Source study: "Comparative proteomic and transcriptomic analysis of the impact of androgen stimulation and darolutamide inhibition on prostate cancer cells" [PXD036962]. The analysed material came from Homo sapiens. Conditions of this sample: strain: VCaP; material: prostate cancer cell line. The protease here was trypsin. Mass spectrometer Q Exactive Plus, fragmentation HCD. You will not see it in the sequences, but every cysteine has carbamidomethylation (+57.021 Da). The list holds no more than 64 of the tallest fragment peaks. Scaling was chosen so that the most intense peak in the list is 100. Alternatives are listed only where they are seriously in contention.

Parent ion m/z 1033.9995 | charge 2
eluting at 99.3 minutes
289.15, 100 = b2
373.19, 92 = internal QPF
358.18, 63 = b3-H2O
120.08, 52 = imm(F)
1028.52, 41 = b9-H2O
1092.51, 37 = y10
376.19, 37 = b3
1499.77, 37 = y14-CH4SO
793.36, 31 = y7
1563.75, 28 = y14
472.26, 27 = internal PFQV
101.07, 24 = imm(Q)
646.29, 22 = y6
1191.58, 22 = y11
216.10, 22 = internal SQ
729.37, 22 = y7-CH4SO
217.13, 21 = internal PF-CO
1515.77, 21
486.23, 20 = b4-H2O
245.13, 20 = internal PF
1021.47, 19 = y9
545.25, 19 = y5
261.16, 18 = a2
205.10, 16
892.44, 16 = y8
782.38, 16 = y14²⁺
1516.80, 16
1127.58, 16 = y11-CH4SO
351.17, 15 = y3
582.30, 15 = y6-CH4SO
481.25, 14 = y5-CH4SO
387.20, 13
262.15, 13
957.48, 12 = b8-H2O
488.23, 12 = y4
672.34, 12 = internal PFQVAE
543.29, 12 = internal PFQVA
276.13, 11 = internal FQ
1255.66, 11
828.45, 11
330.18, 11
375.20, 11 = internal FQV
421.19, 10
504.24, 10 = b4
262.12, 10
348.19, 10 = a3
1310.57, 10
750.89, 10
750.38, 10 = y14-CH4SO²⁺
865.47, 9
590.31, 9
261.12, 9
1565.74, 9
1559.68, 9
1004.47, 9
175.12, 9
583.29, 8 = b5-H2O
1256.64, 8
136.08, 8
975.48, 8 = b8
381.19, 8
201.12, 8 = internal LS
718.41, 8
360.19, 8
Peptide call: (fo)-FLSQPFQVAEVFTGHM(ox)GK
Match probability: 75%
Runners-up: none in contention
Measured neutral mass: 2065.984 Da